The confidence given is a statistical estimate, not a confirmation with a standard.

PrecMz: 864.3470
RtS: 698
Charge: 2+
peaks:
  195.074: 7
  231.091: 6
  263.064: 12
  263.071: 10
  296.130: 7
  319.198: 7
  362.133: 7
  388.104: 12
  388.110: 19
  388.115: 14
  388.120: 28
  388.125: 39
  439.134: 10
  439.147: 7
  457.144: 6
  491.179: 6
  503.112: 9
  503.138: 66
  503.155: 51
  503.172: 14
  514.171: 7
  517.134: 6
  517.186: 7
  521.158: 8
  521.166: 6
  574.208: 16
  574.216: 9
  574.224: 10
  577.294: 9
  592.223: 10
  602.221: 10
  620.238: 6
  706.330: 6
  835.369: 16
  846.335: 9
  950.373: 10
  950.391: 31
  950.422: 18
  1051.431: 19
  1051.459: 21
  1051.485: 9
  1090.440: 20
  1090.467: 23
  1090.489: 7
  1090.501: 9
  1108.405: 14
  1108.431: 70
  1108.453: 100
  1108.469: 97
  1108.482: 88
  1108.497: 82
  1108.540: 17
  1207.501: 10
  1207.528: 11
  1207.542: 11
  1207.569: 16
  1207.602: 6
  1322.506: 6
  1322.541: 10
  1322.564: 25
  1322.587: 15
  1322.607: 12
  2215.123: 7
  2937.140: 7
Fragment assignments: y3 (319.20), y5 (577.29), y6 (706.33), y7 (835.37), y8 (950.39), y9 (1051.43), y10 (1108.47), y11 (1207.53), y12 (1322.56), b4 (521.16), b5 (620.24), y10-H2O (1090.44), b3-H2O (388.12), b4-H2O (503.14), b5-H2O (602.22), a5 (592.22), internal M[+15.9949]DV (362.13), internal EM[+15.9949]DV (491.18), internal EEEE (517.19)
Putative peptide: EEM[+15.9949]DVGTDEEEETAK, 0.99
Modifications: oxidation on M3
Explained intensity: 30%
Protein match: Endoplasmin (HSP90B1, P14625)
Order not shown by the fragments: E1-M3, T13-K15

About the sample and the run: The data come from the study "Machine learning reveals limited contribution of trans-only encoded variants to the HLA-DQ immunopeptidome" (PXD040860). Sample from Homo sapiens. Conditions of this sample: run type: fraction series; strain: IHW09093; material: HLA-homozygous B lymphoblastoid cells; medium: RPMI with 15% fetal bovine serum and sodium pyruvate; extract: HLA-DQ-bound peptides (SPVL3 antibody affinity eluate); fraction: RP-HPLC fraction 16. Note that the peptides were measured with no protease digestion. The instrument used was TripleTOF 5600.